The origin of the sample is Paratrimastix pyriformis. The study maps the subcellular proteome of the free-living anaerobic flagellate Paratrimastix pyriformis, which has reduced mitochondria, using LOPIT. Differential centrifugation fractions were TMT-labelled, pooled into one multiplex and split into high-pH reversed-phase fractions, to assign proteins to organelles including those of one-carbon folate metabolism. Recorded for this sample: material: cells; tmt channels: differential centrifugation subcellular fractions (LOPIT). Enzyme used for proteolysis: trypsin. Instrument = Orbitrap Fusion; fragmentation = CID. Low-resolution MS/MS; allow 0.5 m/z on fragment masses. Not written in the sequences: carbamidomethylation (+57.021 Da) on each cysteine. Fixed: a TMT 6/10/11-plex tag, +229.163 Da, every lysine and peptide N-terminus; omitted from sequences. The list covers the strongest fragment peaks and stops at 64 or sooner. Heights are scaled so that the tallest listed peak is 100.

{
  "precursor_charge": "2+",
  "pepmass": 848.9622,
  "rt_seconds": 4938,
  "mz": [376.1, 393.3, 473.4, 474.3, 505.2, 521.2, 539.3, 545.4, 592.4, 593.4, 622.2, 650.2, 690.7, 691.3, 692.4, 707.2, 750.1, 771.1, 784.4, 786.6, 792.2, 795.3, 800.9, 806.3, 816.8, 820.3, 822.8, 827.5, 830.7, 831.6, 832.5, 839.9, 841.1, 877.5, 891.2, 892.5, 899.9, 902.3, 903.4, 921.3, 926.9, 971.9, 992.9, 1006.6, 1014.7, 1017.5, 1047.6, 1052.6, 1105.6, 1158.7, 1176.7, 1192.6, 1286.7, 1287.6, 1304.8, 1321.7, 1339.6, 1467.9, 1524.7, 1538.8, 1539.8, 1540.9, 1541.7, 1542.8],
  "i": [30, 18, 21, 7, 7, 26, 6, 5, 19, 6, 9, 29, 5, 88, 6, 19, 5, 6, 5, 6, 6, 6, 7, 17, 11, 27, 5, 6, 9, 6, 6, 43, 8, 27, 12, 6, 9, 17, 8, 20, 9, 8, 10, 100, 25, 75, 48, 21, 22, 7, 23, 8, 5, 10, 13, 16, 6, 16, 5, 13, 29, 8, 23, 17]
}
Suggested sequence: YQEGLADVSEK, probability 0.99
PTMs: only the fixed ones; Formula: C69[13C]8H123N15[15N]2O25; Calculated mass: 1695.9085 Da; Intensity explained: 58%; Bonds covered: 10 of 10; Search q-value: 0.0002; Source protein: Down-regulator of transcription 1 (PAPYR_4312, A0ABQ8UNJ5); Residues: 112-122; Taxon: Paratrimastix pyriformis; Precursor neutral mass: 1695.910 Da; Order not shown by the fragments: none
Peak annotations:
* 376.1 = y(1)
* 393.3 = b(1)
* 505.2 = y(2)
* 521.2 = b(2)
* 592.4 = y(3)
* 593.4 = y(3) 13C
* 622.2 = a(3)
* 650.2 = b(3)
* 691.3 = y(4)
* 692.4 = y(4) 13C
* 707.2 = b(4)
* 806.3 = y(5)
* 820.3 = b(5)
* 839.9 = p-H2O(2+)
* 877.5 = y(6)
* 891.2 = b(6)
* 1006.6 = b(7)
* 1047.6 = y(8)
* 1105.6 = b(8)
* 1158.7 = y(9)-H2O
* 1176.7 = y(9)
* 1192.6 = b(9)
* 1286.7 = y(10)-H2O
* 1287.6 = y(10)-NH3
* 1304.8 = y(10)
* 1321.7 = b(10)